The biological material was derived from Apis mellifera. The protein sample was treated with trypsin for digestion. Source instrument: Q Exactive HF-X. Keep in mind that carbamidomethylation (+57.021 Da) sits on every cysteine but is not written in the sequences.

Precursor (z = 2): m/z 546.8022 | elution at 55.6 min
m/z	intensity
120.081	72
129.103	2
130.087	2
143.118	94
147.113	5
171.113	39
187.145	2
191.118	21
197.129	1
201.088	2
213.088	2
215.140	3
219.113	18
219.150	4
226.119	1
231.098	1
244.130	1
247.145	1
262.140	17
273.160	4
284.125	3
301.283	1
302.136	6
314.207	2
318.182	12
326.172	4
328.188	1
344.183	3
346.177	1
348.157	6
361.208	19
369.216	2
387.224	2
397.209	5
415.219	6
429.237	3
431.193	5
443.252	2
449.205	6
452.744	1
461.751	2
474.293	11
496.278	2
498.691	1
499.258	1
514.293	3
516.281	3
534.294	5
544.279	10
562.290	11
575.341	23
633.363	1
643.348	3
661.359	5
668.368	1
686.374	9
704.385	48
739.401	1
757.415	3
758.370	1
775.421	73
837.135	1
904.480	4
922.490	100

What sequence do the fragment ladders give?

Precursor record: m/z 546.8022 | charge 2+ | neutral mass 1091.590 Da.

Reading from the C-terminal end, the y series starts at water plus a proton (19.018):
y1 147.113: +128.095 = K
y2 262.140: +115.027 = D
y3 361.208: +99.068 = V
y4 474.293: +113.085 = L/I
y5 575.341: +101.048 = T
y6 704.385: +129.044 = E
y7 775.421: +71.036 = A
y8 922.490: +147.069 = F
Subtracting the last y ion from MH+: 170.11 = maybe A + V, or G + L/I; order not shown

Reading from the N-terminal end, the b series starts at a proton (1.007):
b2 171.113: +170.106 = maybe A + V, or G + L/I; order not shown
b3 318.182: +147.069 = F

These singly charged ions give only part of the sequence: <170.106>FAETLVDK. I and L are not distinguished.

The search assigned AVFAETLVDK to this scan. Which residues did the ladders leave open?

AV weighs 170.106, for the gap of 170.106.
Peptide mass: 1091.586 Da (calculated).

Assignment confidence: 99%
Peak assignments:
  147.113 y1 +K
  262.140 y2 +D
  361.208 y3 +V
  474.293 y4 +L
  575.341 y5 +T
  704.385 y6 +E
  775.421 y7 +A
  922.490 y8 +F
  461.751 y8++
  171.113 b2 +AV
  318.182 b3 +F
  129.103 y1-H2O
  130.087 y1-NH3
  244.130 y2-H2O
  344.183 y3-NH3
  686.374 y6-H2O
  757.415 y7-H2O
  904.480 y8-H2O
  452.744 y8-H2O++
  143.118 a2
  187.145 internal TL-CO
  191.118 internal FA-CO
  197.129 internal TL-H2O
  201.088 internal AE
  213.088 internal ET-H2O
  215.140 internal TL
  219.113 internal FA
  219.150 internal VF-CO
  231.098 internal ET
  247.145 internal VF
  284.125 internal AET-H2O
  302.136 internal AET
  314.207 internal TLV
  328.188 internal LVD
  348.157 internal FAE
  415.219 internal AETL
  429.237 internal TLVD
  443.252 internal ETLV
  449.205 internal FAET
  120.081 immonium F